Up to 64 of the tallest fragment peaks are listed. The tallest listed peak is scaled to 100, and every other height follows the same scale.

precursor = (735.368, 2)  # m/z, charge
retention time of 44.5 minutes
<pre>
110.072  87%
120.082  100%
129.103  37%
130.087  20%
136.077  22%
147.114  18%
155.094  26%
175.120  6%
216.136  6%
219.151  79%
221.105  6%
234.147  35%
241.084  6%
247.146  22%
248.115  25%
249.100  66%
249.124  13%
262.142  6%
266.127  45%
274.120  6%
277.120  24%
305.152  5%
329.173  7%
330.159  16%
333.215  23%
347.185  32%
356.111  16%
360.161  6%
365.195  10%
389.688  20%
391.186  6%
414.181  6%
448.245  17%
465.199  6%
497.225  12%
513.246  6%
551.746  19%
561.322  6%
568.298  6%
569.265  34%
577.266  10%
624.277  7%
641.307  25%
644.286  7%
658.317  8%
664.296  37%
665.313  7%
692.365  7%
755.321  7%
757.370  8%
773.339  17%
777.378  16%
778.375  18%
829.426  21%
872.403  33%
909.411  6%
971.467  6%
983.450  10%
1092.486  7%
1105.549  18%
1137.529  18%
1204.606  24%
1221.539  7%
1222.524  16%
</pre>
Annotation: Imm-H (110.07), Imm-F (120.08), y1-H2O (129.10), y1-NH3 (130.09), y1 (147.11), y2-H2O (216.14), VF-CO internal (219.15), y2 (234.15), VF internal (247.15), b2-H2O (248.12), b2-NH3 (249.10), FE-CO internal (249.12), b2 (266.13), FE internal (277.12), y3 (333.22), b3-H2O (347.19), MLD internal (360.16), b3 (365.20), b6++ (389.69), FEH internal (414.18), y4 (448.25), HMLD internal (497.23), VFEH internal (513.25), y5 (561.32), b9++ (569.27), b5-NH3 (624.28), b5 (641.31), y11-NH3++ (658.32), y6 (692.37), b6 (778.38), y7 (829.43), b7 (909.41), y9 (1105.55), b9 (1137.53), y10 (1204.61)
ID: HQVFEHMLDVSK, 0.99
Modifications: none; Monoisotopic mass: 1468.7133 Da; Backbone bonds with an ion: 9 of 11; Protein: Complement C2 (C2, P06681); Taxon: Homo sapiens

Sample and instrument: organism=Homo sapiens. Fragmentation by HCD.